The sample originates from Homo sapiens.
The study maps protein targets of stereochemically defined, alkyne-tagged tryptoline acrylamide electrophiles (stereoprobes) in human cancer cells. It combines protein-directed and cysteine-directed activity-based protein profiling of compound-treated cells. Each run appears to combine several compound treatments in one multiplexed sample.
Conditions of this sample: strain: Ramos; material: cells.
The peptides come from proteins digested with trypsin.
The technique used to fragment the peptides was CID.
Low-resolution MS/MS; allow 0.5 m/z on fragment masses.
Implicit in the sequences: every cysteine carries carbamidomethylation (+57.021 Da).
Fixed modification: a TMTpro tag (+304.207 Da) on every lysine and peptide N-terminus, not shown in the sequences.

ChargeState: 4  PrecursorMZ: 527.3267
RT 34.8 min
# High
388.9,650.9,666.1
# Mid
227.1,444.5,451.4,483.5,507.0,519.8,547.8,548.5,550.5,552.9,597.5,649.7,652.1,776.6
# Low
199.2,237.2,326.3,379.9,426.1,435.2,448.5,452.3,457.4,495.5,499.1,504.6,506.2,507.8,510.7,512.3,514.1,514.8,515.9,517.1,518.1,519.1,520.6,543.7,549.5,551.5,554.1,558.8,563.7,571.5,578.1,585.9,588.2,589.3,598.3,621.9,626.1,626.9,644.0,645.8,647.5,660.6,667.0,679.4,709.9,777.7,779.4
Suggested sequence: IKDEVHPEVK
Probability: 99%
Mods: only the fixed ones | Precursor mass error: +5.2 ppm | Explained intensity: 61% | Cleavages seen: 7 of 9 | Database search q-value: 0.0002 | Neutral mass: 2105.278 Da | Residues whose order the peaks leave open: I1-D3
Explained peaks:
451.4 → y1
550.5 → y2
679.4 → y3
776.6 → y4
388.9 → y4^2+
457.4 → y5^2+
507.0 → y6^2+
571.5 → y7^2+
483.5 → b3^2+
547.8 → b4^2+
597.5 → b5^2+
666.1 → b6^2+
444.5 → b6^3+
519.8 → b8^3+
552.9 → b9^3+
452.3 → y1 isotope
551.5 → y2 isotope
777.7 → y4 isotope